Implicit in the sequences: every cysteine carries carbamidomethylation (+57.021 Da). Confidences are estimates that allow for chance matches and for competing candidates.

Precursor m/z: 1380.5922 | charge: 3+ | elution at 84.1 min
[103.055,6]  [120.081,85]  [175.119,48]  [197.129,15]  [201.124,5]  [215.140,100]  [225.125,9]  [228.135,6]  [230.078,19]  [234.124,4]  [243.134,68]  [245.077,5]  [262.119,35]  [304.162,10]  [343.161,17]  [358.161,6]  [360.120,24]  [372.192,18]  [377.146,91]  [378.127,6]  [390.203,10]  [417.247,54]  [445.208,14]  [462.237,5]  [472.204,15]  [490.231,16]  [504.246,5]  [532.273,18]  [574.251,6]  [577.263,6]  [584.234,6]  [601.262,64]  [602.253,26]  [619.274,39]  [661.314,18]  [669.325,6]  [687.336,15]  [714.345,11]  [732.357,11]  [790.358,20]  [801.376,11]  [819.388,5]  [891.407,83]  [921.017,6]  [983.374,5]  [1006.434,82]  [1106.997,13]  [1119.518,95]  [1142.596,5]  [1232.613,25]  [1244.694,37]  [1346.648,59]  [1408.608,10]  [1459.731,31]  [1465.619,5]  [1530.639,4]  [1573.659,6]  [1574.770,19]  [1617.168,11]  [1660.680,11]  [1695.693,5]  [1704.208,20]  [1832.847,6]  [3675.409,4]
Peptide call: EIFNDLSSSSEDEDETQHQDEEDINIIDTEEDLER isolated at M+1
Reliability: high
Modifications: none; Molecular formula: C168H256N44O78; Share of listed intensity explained: 88%; Bonds covered: 24 of 34; Protein: Transcription initiation factor TFIID subunit 7 (TAF7, Q15545); Location: 221-255; Order not fixed by the main ion series: E1-I2, S10-E11, D12-Q17, H18-D20
Peak assignments: 120.081 F immonium; 175.119 y1+; 201.124 internal LS; 215.140 a2+; 225.125 b2-H2O+; 228.135 internal IN; 230.078 internal ND; 234.124 internal FN-CO; 243.134 b2+; 245.077 internal ED; 262.119 internal FN; 304.162 y2+; 343.161 internal NDL; 358.161 internal EDI; 372.192 b3-H2O+; 377.146 internal FND; 390.203 b3+; 417.247 y3+; 472.204 internal EDIN; 490.231 internal IFND; 504.246 b4+; 532.273 y4+; 601.262 b5-H2O+; 602.253 b5-NH3+; 619.274 b5+; 661.314 y5+; 714.345 b6-H2O+; 732.357 b6+; 790.358 y6+; 801.376 b7-H2O+; 819.388 b7+; 891.407 y7+; 1006.434 y8+; 1106.997 y18++; 1119.518 y9+; 1232.613 y10+; 1346.648 y11+; 1459.731 y12+; 1465.619 y24++; 1573.659 y26++; 1574.770 y13+; 1617.168 y27++; 1660.680 y28++; 1695.693 y29-NH3++; 1704.208 y29++; 1832.847 y15+

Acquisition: The sample was sourced from Homo sapiens. Experimental condition: material: bladder tissue; method: LC-MS/MS, Q Exactive HF. The proteins had been digested by trypsin. The technique used to fragment the peptides was HCD.